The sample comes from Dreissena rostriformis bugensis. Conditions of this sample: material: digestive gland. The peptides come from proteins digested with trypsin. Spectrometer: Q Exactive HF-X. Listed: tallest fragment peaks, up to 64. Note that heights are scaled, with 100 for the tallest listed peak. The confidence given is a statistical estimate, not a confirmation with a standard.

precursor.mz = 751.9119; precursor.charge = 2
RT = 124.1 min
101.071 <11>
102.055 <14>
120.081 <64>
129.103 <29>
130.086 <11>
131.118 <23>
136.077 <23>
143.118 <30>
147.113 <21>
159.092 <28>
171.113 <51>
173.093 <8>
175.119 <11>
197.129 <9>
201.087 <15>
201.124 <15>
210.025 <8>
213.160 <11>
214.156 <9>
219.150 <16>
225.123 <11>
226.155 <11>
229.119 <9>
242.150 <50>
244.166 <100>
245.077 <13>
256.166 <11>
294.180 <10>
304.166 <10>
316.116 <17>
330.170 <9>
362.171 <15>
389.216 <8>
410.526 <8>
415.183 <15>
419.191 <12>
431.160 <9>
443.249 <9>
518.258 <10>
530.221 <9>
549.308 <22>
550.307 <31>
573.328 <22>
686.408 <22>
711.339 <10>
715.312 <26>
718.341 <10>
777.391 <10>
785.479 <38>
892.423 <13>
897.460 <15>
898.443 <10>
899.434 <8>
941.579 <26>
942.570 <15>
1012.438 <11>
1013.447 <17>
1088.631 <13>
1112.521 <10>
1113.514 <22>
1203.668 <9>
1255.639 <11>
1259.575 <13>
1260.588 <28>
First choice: VAEDFGVVITLDPK, high, 99%
Calculated monoisotopic mass: 1501.8028 Da | Precursor error: +4.3 ppm | Share of listed intensity explained: 45% | Bonds covered: 8 of 13 | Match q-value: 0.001 | Source protein: Glutamine synthetase (DPMN_150788, A0A9D4J6N6) | Measured neutral mass: 1501.809 Da | Residues whose order the peaks leave open: V1-A2, F5-V7, T10-D12
Marked peaks: E immonium = 102.055, F immonium = 120.081, y1-H2O = 129.103, y1-NH3 = 130.086, a2 = 143.118, y1 = 147.113, b2 = 171.113, y2-H2O = 226.155, y2 = 244.166, internal GVV = 256.166, internal FGV = 304.166, internal AED = 316.116, b4 = 415.183, internal DFGV = 419.191, internal ITLD = 443.249, y5 = 573.328, y6 = 686.408, b7 = 718.341, y7 = 785.479, y10 = 1088.631, y11 = 1203.668